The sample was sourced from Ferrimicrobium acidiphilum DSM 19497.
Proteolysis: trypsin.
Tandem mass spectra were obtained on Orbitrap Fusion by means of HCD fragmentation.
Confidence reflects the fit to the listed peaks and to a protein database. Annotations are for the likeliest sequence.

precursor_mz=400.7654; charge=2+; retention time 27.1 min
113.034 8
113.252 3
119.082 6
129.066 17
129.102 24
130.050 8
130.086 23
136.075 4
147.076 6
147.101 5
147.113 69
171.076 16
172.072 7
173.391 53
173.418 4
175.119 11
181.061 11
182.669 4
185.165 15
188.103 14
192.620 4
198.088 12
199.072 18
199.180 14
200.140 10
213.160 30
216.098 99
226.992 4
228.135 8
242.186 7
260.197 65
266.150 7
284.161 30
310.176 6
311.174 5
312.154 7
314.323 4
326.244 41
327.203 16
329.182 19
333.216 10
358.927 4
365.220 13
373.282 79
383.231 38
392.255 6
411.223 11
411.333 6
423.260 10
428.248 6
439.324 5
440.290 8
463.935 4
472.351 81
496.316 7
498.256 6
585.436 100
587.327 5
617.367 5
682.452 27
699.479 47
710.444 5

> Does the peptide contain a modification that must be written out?
No, nothing to report.

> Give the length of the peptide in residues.
Residues: 7.

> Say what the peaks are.
129.102,y(1)-H2O
130.086,y(1)-NH3
147.113,y(1)
185.165,int(IV-CO)
188.103,a(2)
198.088,b(2)-H2O
199.072,b(2)-NH3
200.140,int(NI-CO)
213.160,int(IV)
216.098,b(2)
228.135,int(NI)
242.186,y(2)-H2O
260.197,y(2)
311.174,b(3)-H2O
312.154,b(3)-NH3
326.244,int(IVL)
327.203,int(NIV)
329.182,b(3)
373.282,y(3)
392.255,precursor-NH3++
411.223,b(4)-NH3
428.248,b(4)
440.290,int(NIVL)
472.351,y(4)
585.436,y(5)
682.452,y(6)-NH3
699.479,y(6)

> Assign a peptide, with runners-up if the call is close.
TNIVLLK, probability 99%

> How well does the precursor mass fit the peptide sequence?
The error is -0.6 ppm relative to the theoretical m/z of 400.7656.

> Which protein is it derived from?
L-allo-threonine aldolase (ltaA, A0A0D8FWA9), residues 279 to 285.